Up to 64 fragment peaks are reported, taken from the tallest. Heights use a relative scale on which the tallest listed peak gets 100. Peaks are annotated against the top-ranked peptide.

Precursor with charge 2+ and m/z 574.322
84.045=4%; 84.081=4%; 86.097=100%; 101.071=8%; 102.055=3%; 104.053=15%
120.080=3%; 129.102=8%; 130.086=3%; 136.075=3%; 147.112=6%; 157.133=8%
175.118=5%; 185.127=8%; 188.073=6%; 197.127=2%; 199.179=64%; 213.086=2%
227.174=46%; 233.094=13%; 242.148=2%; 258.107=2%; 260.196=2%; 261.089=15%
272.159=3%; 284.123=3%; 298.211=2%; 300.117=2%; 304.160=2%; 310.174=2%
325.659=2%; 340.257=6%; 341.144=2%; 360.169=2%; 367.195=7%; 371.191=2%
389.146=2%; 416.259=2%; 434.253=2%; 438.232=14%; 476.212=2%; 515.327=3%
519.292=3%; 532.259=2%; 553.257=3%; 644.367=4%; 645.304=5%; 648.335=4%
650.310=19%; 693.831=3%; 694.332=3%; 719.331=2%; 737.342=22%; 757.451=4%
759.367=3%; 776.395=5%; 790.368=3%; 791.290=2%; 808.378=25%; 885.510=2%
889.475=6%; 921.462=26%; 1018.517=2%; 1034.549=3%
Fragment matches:
84.081: immonium K-NH3
86.097: immonium L/I
129.102: y1-H2O
130.086: y1-NH3
136.075: immonium Y
147.112: y1
157.133: int. LA-CO
185.127: int. LA
199.179: a2
213.086: int. PD
227.174: b2
272.159: int. LAS
284.123: int. PDA
298.211: int. LLA
300.117: int. SPD
310.174: y2
325.659: y6 2+
340.257: b3
341.144: int. PDAG
360.169: y7-H2O 2+
367.195: y3
438.232: y4
553.257: y5
650.310: y6
719.331: y7-H2O
737.342: y7
790.368: y8-H2O
808.378: y8
921.462: y9
1034.549: y10
Top candidate: LLLASPDAGYK (prob. 0.99)
Modifications: none
Share of listed intensity explained: 73%
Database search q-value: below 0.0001
Protein: protein-arginine deiminase (PADI1, A0A671YIK1)
Probably co-isolated: MEIQEMQLK (2+), giving y2 260.196, b2 261.089, y4 519.292, y5 648.335, y6 776.395, y7 889.475, y8 1018.517

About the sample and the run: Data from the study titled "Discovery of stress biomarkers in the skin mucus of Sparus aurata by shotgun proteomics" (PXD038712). Sample origin: Sparus aurata. Sample details: material: skin mucus; treatment: hypoxia. Proteins were digested with trypsin. The peptides were measured on Q Exactive.